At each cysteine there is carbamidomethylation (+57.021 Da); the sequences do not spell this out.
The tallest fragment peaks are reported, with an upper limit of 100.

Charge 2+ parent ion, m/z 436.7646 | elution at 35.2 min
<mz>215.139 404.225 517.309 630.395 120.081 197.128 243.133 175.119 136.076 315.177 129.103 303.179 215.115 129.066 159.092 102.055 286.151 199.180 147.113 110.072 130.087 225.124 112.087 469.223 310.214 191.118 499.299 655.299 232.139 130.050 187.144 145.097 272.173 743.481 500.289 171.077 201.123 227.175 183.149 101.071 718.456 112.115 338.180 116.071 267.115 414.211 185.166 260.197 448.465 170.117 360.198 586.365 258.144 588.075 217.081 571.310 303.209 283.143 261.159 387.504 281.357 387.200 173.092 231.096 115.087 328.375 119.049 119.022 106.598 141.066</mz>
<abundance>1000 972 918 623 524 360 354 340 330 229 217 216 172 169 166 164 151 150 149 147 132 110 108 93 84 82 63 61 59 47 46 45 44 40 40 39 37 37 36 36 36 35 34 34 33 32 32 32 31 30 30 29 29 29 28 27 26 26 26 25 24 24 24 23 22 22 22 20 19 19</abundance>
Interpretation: ELILTAGR [0.99]
Modified residues: none
Elemental formula: C38H69N11O12
Theoretical neutral mass: 871.5127 Da
Share of listed intensity explained: 62%
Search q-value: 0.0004
Protein match: Nitrogen regulatory protein P-II (TPE_2802, S6A9B3)
Location: 56-63
Residues whose order the peaks leave open: none
Interpreted peaks:
- int. AG-CO, 101.071
- a1, 102.055
- imm(R-NH3), 112.087
- int. AG, 129.066
- int. TA-CO, 145.097
- int. TA, 173.092
- y1, 175.119
- int. LI-CO, 199.180
- y2-NH3, 215.115
- a2, 215.139
- b2-H2O, 225.124
- int. LI, 227.175
- y2, 232.139
- b2, 243.133
- y3-NH3, 286.151
- y3, 303.179
- y4-NH3, 387.200
- y4, 404.225
- y5-H2O, 499.299
- y5-NH3, 500.289
- y5, 517.309
- y6, 630.395
- y7, 743.481

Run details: Sample details: organism: Treponema pedis; material: cell pellet. The peptides result from digestion with trypsin. Instrument | Q Exactive.